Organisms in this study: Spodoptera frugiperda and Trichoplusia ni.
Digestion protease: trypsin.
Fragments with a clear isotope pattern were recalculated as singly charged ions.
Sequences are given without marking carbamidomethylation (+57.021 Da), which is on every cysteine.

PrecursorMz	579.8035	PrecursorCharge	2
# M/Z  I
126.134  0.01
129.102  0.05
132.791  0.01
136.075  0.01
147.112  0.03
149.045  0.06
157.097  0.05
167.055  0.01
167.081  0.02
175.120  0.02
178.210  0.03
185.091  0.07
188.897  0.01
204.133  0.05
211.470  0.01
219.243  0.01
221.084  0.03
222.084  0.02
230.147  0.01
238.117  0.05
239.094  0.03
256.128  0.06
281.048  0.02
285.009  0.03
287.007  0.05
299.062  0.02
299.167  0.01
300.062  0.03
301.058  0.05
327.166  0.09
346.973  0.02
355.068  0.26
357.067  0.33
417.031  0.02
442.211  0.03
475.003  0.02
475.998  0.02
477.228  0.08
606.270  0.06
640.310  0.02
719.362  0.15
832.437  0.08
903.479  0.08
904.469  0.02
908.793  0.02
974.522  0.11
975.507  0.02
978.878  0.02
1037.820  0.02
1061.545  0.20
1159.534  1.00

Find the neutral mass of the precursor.
From (m/z − 1.00728) × 2 we get 1157.592 Da.

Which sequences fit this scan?
PSAAIIESADGK
P(correct): 0.99

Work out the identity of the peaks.
- 129.102: y1-18
- 147.112: y1
- 157.097: a2
- 167.081: b2-18
- 185.091: b2
- 204.133: y2
- 238.117: b3-18
- 256.128: b3
- 299.167: a4
- 327.166: b4
- 477.228: y5
- 606.270: y6
- 719.362: y7
- 832.437: y8
- 903.479: y9
- 974.522: y10
- 1061.545: y11

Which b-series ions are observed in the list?
b2, b3 and b4.